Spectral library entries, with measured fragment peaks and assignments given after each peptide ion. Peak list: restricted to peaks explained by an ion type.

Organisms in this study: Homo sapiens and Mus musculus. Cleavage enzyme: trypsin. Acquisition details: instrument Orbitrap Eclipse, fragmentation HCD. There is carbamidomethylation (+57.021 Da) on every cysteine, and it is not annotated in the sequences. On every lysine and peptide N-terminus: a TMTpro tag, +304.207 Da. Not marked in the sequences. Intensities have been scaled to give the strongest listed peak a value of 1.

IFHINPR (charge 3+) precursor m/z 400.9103
120.081|0.54 F immonium
158.092|0.11 y1-NH3
175.119|0.36 y1
223.155|0.14 HI-CO internal
228.134|0.05 IN internal
251.150|0.06 HI internal
254.161|0.03 y2-H2O
255.145|0.49 y2-NH3
257.140|0.07 FH-CO internal
272.172|0.37 y2
285.135|0.22 FH internal
305.215|0.51 intact tag
318.683|0.11 y5++
365.193|0.05 HIN internal
368.204|0.03 y3-H2O
369.188|0.26 y3-NH3
386.215|0.27 y3
390.304|0.49 a1
398.219|0.08 FHI internal
418.299|1.00 b1
499.299|0.64 y4
512.262|0.03 FHIN internal
537.372|0.15 a2
565.367|0.49 b2
619.332|0.03 y5-NH3
636.358|0.20 y5
674.431|0.03 a3
702.426|0.03 b3
783.425|0.17 y6
Estimated probability: 99%

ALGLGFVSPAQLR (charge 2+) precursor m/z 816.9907
120.081|0.36 F immonium
158.092|0.24 y1-NH3
175.119|0.72 y1
228.134|0.12 GLG internal
256.129|0.15 SPA internal
288.203|0.14 y2
297.156|0.53 PAQ internal
305.215|0.55 intact tag
348.257|0.40 a1
376.252|1.00 b1
384.189|0.16 SPAQ internal
489.336|0.27 b2
546.358|0.34 b3
567.326|0.28 y5-NH3
584.352|0.31 y5
654.358|0.15 y6-NH3
659.442|0.13 b4
671.384|0.22 y6
716.463|0.36 b5
770.452|0.13 y7
835.536|0.13 a6
863.531|0.29 b6
974.542|0.28 y9
1144.647|0.29 y11
1257.732|0.13 y12
Estimated probability: 99%

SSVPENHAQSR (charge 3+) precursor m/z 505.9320
158.092|0.09 y1-NH3
175.119|0.20 y1
199.108|0.14 PE-CO internal
200.103|0.04 AQ internal
209.103|0.06 HA internal
227.102|0.12 PE internal
245.124|0.08 y2-NH3
252.109|0.08 NH internal
262.151|0.10 y2
299.656|0.14 y5++
305.214|0.07 intact tag
323.146|0.05 NHA internal
341.145|0.08 PEN internal
348.164|0.05 y6-NH3++
356.678|0.04 y6++
373.183|0.04 y3-NH3
390.210|0.20 y3
392.246|0.32 b1
412.194|0.03 y7-H2O++
444.220|0.04 y4-NH3
451.283|0.19 a2
461.246|0.57 y4
461.268|0.29 b2-H2O
469.725|0.08 y8++
478.204|0.04 PENH internal
479.278|1.00 b2
549.242|0.06 PENHA internal
550.352|0.34 a3
560.336|0.13 b3-H2O
578.347|0.65 b3
581.279|0.05 y5-NH3
598.305|0.30 y5
695.321|0.11 y6-NH3
712.348|0.32 y6
804.441|0.10 b5
823.380|0.05 y7-H2O
824.365|0.09 y7-NH3
841.389|0.21 y7
918.484|0.07 b6
920.430|0.03 y8-H2O
921.416|0.17 y8-NH3
938.442|0.59 y8
1124.542|0.04 y10
Estimated probability: 99%